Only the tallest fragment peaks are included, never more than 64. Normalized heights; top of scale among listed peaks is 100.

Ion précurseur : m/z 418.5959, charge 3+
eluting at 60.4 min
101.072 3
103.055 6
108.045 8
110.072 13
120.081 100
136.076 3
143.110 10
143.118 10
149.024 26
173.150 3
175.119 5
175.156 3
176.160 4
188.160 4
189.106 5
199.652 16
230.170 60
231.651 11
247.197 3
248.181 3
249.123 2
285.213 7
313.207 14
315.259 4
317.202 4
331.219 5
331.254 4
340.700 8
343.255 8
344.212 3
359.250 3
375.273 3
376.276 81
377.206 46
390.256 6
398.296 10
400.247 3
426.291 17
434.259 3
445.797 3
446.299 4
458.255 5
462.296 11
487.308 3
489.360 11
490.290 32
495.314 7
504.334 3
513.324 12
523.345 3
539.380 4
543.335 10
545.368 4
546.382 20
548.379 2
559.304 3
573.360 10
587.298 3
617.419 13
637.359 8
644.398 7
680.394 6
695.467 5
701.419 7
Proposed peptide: (tmt)-M(ox)IFAGIK(tmt)
Reliability: 99%
Modifications: a TMT 6/10/11-plex tag on the N-terminus, oxidation on M1 and a TMT 6/10/11-plex tag on K7; Calculated mass: 1252.7619 Da; Mass error: +3.2 ppm; Intensity explained: 59%; Bond coverage: 6 of 6; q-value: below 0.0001; Observed mass: 1252.766 Da; Residues the ladder does not order: none
Peak labels: 120.081 imm. F, 230.170 whole tag, 359.250 y1-NH3, 376.276 y1, 377.206 b1, 426.291 b2-CH4SO, 462.296 a2, 489.360 y2, 490.290 b2, 546.382 y3, 573.360 b3-CH4SO, 617.419 y4, 637.359 b3, 644.398 b4-CH4SO, 701.419 b5-CH4SO

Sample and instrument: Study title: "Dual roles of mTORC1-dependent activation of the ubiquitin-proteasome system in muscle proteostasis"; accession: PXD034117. Organism: Mus musculus. Digestion enzyme: trypsin. Analysis was carried out on Q Exactive HF.